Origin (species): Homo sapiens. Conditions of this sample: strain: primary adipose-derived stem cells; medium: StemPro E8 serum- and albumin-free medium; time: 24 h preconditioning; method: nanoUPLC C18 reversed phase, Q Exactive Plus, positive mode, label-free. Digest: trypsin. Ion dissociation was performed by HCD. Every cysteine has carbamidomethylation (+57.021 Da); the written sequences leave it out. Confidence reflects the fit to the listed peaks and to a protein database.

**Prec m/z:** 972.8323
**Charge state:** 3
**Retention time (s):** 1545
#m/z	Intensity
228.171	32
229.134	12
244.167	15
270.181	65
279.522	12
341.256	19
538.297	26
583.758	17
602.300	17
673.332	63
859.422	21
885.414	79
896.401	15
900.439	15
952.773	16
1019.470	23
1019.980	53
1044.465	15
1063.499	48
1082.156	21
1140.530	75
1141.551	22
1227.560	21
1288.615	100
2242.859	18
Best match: VKLPPKSQPPEKTEESPSAPDAPTCPK at M+1
Reliability: 80%
Alternative assignments: VKLPPKSQ(deam)PPEKTEESPSAPDAPTCPK [10%]
Species: Homo sapiens
Observed mass: 2915.475 Da (M+1 peak)
Annotation for the first candidate: 228.171 is b(2), 244.167 is y(2), 341.256 is b(3), 538.297 is PPKSQ internal, 602.300 is y(5), 673.332 is y(6), 885.414 is y(8), 1019.470 is y(19)^2+, 1019.980 is y(19)^2+ iso1, 1140.530 is y(11), 1227.560 is y(12)